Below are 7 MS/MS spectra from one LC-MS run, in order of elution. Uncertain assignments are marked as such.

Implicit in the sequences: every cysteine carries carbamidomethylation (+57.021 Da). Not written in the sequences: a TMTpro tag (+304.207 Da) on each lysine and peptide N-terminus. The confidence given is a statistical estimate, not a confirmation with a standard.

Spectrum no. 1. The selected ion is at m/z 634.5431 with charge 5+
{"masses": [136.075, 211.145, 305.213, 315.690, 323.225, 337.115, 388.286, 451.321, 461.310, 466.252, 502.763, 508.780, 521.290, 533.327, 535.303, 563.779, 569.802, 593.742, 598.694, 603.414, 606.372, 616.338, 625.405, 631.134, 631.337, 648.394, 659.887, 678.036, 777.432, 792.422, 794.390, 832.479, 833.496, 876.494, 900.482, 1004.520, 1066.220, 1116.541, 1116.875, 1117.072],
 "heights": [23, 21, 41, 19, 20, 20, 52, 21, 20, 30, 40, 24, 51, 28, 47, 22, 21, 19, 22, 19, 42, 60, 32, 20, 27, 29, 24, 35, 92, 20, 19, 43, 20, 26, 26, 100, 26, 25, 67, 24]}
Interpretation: ETLEVENQQEGGLKPLAQEHGPR with an M+1 precursor
Confidence in the match: 0.90
Mods: only the fixed ones; Chemical formula: C124[13C]14H225N35[15N]4O45; Protein's organism: Homo sapiens; Residues whose order the peaks leave open: E1-T2, E6-E10, G11-K14, P15-L16, A17-E19, H20-R23
Peak identities: 305.213 (intact tag), 466.252 (y4+), 502.763 (y9++), 535.303 (b2+), 603.414 (int(GLK)), 648.394 (b3+), 777.432 (b4+), 794.390 (y7+), 832.479 (y13++), 876.494 (b5+), 1004.520 (y9+)

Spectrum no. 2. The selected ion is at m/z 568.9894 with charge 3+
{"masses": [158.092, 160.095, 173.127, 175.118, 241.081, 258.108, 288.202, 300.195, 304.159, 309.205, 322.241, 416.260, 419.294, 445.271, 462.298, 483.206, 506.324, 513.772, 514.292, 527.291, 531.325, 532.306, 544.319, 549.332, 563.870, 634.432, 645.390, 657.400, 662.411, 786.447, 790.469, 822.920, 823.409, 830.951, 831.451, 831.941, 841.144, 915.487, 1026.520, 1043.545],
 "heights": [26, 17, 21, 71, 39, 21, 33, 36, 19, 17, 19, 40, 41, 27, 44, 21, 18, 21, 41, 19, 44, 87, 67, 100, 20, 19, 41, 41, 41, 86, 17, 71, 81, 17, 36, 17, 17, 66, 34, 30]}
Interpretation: R(+0.98)SIQEELQQLR
Confidence in the match: 0.90
Mods: citrullination on R1; Chemical formula: C66[13C]7H126N20[15N]2O24; Protein's organism: Homo sapiens; Residues whose order the peaks leave open: none
Peak identities: 158.092 (y1-NH3+), 175.118 (y1+), 258.108 (int(QE)), 288.202 (y2+), 416.260 (y3+), 462.298 (b1+), 527.291 (y4-NH3+), 531.325 (b2-H2O+), 532.306 (b2-NH3+), 544.319 (y4+), 549.332 (b2+), 645.390 (b3-NH3+), 657.400 (y5+), 662.411 (b3+), 786.447 (y6+), 790.469 (b4+), 915.487 (y7+), 1026.520 (y8-NH3+), 1043.545 (y8+)

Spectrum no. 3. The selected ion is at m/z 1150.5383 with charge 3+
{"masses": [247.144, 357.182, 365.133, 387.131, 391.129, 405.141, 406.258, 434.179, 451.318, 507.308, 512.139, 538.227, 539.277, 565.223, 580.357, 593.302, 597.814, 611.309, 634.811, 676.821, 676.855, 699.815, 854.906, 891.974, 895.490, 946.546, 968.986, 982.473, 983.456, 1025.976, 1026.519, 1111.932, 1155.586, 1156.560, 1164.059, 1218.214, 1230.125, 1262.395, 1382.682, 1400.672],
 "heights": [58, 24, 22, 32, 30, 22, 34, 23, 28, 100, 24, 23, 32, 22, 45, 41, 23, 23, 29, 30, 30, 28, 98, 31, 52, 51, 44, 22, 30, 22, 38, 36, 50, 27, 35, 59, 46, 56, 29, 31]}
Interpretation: TTPQYMENM(+15.99)EQVFEQCQQFEEK with an M+1 precursor
Confidence in the match: 0.85
Mods: oxidation on M9; Chemical formula: C136[13C]14H228N32[15N]4O50S3; Protein's organism: Homo sapiens; Residues whose order the peaks leave open: P3-Y5, E7-E14, Q15-E20
Peak identities: 387.131 (int(M(+15.99)EQ-H2O)), 391.129 (int(ENM(+15.99))), 405.141 (int(M(+15.99)EQ)), 406.258 (b1+), 451.318 (y1+), 507.308 (b2+), 580.357 (y2+), 895.490 (b5+), 1026.519 (b6+), 1382.682 (y8-H2O+), 1400.672 (y8+)

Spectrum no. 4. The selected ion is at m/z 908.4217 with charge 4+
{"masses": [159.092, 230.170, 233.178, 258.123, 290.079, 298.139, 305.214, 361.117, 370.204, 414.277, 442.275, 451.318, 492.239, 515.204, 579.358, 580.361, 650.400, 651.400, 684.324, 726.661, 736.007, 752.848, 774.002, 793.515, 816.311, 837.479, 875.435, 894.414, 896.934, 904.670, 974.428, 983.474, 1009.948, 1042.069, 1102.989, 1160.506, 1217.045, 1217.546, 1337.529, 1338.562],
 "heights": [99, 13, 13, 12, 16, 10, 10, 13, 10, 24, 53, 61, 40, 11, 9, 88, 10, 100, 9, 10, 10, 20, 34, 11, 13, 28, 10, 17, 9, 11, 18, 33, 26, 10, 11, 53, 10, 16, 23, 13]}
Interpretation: HPEAEDPSAEHPWCAWDICEAWAEK with an M+1 precursor
Confidence in the match: 0.99
Mods: only the fixed ones; Chemical formula: C149[13C]14H231N37[15N]4O49S2; Protein's organism: Homo sapiens; Residues whose order the peaks leave open: P2-A4, E5-D6, P7-E10, P12-W13, C19-A21
Peak identities: 159.092 (W immonium), 258.123 (int(AW)), 290.079 (int(CE)), 298.139 (int(PEA)), 305.214 (intact tag), 361.117 (int(CEA)), 370.204 (b4++), 414.277 (a1+), 442.275 (b1+), 451.318 (y1+), 492.239 (b6++), 515.204 (int(PWCA)), 580.361 (y2+), 651.400 (y3+), 684.324 (b10++), 752.848 (b11++), 774.002 (b17+++), 816.311 (int(PWCAWD)), 837.479 (y4+), 894.414 (b13++), 974.428 (b14++), 983.474 (b6+), 1009.948 (b15++), 1102.989 (b16++), 1160.506 (b17++), 1217.045 (b18++), 1217.546 (b18++ M+1)

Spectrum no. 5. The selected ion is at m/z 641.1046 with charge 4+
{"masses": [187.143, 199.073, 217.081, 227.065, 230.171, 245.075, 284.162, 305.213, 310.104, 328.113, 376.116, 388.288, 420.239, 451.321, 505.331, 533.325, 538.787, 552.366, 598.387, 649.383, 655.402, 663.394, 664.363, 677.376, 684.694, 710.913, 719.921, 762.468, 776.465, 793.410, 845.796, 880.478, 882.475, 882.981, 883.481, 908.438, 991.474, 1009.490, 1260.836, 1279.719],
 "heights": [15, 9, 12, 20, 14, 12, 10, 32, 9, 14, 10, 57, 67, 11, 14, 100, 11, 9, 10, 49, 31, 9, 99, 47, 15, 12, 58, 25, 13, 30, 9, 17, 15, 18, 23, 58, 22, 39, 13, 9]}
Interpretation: DLMLEESDKTHTTK with an M+1 precursor
Confidence in the match: 0.35
Peak identities: 305.213 (intact tag), 420.239 (b1+), 451.321 (y1+), 505.331 (a2+), 533.325 (b2+), 552.366 (y2+), 649.383 (int(DKT)), 664.363 (b3+), 710.913 (y7-H2O++), 719.921 (y7++), 883.481 (y10-H2O++)

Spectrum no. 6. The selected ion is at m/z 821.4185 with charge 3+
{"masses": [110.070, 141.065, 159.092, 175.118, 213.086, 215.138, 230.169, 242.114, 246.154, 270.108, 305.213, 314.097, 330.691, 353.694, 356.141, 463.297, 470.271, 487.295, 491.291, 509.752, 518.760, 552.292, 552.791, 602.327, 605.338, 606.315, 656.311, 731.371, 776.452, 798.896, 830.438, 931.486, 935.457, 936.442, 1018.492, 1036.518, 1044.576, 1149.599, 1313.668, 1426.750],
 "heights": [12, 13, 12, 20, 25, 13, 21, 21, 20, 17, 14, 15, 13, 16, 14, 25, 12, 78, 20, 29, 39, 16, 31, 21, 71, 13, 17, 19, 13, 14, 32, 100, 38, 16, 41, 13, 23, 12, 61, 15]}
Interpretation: WNTDNTLGT(-18.01)EITVEDQLAR
Confidence in the match: 0.60
Other possibilities: WNTDNTLGTE(-18.01)ITVEDQLAR (0.25)
Positional isomers that this scan does not fully resolve.
Protein's organism: Homo sapiens
Peak identities (top candidate): 141.065 (int(GT(-18.01))), 159.092 (W immonium), 175.118 (y1+), 213.086 (int(T(-18.01)E)), 215.138 (int(TL)), 246.154 (y2+), 270.108 (int(GT(-18.01)E)), 305.213 (intact tag), 463.297 (a1+), 470.271 (y4-NH3+), 487.295 (y4+), 491.291 (b1+), 602.327 (y5+), 605.338 (b2+), 731.371 (y6+), 830.438 (y7+), 931.486 (y8+), 935.457 (b5+), 1018.492 (b6-H2O+), 1036.518 (b6+), 1044.576 (y9+), 1149.599 (b7+), 1313.668 (y12+), 1426.750 (y13+)

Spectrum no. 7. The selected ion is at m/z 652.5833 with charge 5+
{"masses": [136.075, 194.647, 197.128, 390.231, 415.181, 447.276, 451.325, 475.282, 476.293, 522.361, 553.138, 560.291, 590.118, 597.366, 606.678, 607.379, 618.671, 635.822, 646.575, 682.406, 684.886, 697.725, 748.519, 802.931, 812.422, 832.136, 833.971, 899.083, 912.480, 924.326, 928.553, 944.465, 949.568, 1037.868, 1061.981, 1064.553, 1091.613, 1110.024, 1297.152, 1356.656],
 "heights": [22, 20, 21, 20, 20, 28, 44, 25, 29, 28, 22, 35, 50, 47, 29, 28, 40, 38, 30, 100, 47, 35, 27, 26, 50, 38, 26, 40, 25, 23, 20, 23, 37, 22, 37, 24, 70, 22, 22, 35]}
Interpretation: ITYPLGLATLGATVCYPVQSVIIAK with an M+2 precursor
Confidence in the match: 0.60
Peak identities: 136.075 (Y immonium), 451.325 (y1+), 522.361 (y2+), 682.406 (b3+), 748.519 (y4+), 949.568 (b6+)

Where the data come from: The sample material stems from Homo sapiens. Sample conditions: run type: fraction series; material: spinal cord tissue; extract: high-pH reversed-phase peptide fraction; fraction: 58. Peptides were produced with trypsin as the protease. Tandem mass spectra were obtained on Orbitrap Astral by means of HCD fragmentation.